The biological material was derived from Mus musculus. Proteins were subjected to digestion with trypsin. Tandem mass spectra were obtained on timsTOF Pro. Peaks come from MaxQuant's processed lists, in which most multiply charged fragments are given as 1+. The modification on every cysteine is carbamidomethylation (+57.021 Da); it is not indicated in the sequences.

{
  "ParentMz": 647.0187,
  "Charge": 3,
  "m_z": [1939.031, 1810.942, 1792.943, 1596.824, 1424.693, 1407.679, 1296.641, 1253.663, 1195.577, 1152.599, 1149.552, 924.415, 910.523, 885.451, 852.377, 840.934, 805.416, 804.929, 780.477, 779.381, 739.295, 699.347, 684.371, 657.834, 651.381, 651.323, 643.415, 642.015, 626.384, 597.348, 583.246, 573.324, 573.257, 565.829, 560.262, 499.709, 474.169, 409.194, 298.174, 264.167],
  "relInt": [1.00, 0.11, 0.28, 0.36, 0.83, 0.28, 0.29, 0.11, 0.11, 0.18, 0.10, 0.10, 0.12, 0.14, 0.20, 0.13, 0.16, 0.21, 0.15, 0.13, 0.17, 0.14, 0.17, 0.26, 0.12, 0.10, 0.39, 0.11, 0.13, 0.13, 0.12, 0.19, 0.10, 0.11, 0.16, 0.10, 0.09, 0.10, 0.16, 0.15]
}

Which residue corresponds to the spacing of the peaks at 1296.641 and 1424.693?
The residue mass of glutamine (Q) is 128.059, which matches the gap of 128.052.

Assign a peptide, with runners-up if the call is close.
KTLTEITDQEHQIAALK 0.99

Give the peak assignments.
573.324	b5
626.384	y6-NH3
643.415	y6
780.477	y7
885.451	b8-NH3
1152.599	y10
1253.663	y11
1296.641	b11
1407.679	b12-NH3
1424.693	b12
1596.824	y14
1792.943	b16
1810.942	y16

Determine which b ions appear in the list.
b5, b11, b12 and b16.

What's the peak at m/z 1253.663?
m/z 1253.663 is due to y11, that is, the last 11 residues (TDQEHQIAALK), charge 1+.

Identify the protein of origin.
Tektin-4 (Tekt4, Q149S1), residues 324 to 340.